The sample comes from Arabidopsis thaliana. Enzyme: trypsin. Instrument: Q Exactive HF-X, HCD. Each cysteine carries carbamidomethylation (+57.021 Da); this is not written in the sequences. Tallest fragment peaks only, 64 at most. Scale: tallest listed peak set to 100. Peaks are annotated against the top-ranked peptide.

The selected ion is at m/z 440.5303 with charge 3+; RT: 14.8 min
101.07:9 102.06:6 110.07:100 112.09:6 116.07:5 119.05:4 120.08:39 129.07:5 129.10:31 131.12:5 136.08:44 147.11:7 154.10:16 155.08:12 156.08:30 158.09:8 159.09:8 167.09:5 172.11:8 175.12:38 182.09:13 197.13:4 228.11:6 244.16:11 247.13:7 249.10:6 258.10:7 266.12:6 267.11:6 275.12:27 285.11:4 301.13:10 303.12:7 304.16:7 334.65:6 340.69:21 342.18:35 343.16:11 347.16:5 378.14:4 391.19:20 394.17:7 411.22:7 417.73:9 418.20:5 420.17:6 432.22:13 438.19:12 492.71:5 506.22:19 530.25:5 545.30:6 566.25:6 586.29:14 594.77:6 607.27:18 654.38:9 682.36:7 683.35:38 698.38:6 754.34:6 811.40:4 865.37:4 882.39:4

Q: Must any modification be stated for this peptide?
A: Nope.

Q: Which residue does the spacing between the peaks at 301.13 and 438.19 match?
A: The peaks are 137.06 apart, matching histidine (H) with residue mass 137.06.

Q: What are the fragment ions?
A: y1 +R (175.12), y2 +E (304.16), y3 +S (391.19), y4 +D (506.22), y5 +T (607.27), y6 +F (754.34), y7 +Q (882.39), b2 +YH (301.13), b3 +H (438.19), b4 +Q (566.25), y1-NH3 (158.09), y7-NH3 (865.37), b3-H2O (420.17), internal HH-CO (247.13), internal HQ (266.12), internal HH (275.12), imm Q (101.07), imm E (102.06), imm H (110.07), imm R-NH3 (112.09), imm F (120.08), imm Y (136.08)

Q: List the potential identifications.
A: YHHQFTDSER
ID confidence: 0.99

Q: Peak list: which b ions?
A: b2, b3 and b4.